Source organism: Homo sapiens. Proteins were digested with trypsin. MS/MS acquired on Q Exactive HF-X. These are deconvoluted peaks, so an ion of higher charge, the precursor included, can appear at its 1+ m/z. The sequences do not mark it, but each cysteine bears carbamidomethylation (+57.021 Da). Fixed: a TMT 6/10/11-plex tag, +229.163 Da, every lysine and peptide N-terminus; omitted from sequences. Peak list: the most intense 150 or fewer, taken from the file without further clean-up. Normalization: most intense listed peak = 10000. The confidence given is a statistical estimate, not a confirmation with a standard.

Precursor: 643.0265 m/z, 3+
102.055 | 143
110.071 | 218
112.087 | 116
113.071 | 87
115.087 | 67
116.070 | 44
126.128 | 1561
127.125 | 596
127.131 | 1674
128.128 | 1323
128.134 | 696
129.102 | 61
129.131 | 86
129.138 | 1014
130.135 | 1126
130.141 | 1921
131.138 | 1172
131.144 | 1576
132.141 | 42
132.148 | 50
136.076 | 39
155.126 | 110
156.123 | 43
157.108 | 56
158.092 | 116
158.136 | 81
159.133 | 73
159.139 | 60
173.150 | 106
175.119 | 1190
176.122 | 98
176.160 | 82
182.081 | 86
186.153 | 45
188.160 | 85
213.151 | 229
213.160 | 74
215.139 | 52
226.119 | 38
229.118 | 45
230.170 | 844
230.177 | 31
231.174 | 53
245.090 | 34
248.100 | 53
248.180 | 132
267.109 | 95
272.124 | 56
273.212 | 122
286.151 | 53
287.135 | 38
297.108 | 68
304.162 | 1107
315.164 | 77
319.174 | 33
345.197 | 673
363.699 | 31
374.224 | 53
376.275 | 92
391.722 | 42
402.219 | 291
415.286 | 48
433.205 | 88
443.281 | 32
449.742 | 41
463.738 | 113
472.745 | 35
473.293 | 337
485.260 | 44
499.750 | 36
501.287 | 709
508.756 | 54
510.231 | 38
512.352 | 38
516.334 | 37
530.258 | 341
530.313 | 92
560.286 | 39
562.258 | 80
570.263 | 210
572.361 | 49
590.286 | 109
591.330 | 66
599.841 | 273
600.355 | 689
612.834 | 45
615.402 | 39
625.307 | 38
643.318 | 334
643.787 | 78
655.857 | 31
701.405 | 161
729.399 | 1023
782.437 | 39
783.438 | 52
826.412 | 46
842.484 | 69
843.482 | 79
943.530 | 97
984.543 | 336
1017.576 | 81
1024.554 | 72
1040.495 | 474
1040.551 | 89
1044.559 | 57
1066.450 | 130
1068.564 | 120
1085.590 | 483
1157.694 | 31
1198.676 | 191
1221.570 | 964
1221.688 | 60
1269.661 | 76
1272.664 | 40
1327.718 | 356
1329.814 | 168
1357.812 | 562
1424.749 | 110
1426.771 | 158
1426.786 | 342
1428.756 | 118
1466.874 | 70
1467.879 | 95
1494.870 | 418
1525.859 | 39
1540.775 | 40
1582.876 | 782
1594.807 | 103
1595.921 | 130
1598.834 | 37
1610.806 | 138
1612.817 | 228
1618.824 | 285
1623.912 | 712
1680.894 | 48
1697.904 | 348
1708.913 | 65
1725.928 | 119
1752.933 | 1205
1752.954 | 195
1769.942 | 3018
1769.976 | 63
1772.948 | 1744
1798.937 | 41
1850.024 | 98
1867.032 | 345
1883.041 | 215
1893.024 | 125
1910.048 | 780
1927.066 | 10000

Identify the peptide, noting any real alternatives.
DGVVEITGKHEER (99%)

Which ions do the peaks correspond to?
prec	1927.066
reporter ion	130.141
reporter ion	127.131
reporter ion	131.144
reporter ion	126.128
reporter ion	128.128
y1	175.119
reporter ion	131.138
reporter ion	130.135
y2	304.162
b5	729.399
reporter ion	129.138
intact tag	230.170
y12	1582.876
b11	1623.912
b3	501.287
reporter ion	128.134
b4	600.355
b1	345.197
reporter ion	127.125
b9	1357.812
y7	1085.590
b10	1494.870
y9	1327.718
y10	1426.786
a3	473.293
y6	984.543
b2	402.219
y8^2	599.841
H immonium	110.071
y4	570.263
b12	1752.954
y8	1198.676
a9	1329.814
a5	701.405
E immonium	102.055
a11	1595.921
y7-NH3	1068.564
y1-NH3	158.092
R-NH3 immonium	112.087
y1 13C	176.122
b7	943.530
a10 13C	1467.879
y3	433.205
reporter ion	129.131
a10	1466.874
b6	842.484
y8-NH3^2	591.330
y1-H2O	157.108
intact tag 13C	231.174
y2-H2O	286.151
a2	374.224
reporter ion 13C	132.148
a4	572.361
reporter ion 13C	132.141
y11	1525.859
y2-NH3	287.135
internal-TGK	516.334

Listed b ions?
b1, b2, b3, b4, b5, b6, b7, b9, b10, b11 and b12.

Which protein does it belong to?
Heat shock protein beta-1 (HSPB1, P04792), residues 115 to 127.

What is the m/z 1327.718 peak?
The peak at m/z 1327.718 is y9: the last 9 residues (EITGKHEER), charge 1+.

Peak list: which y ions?
y1, y2, y3, y4, y6, y7, y8, y9, y10, y11 and y12.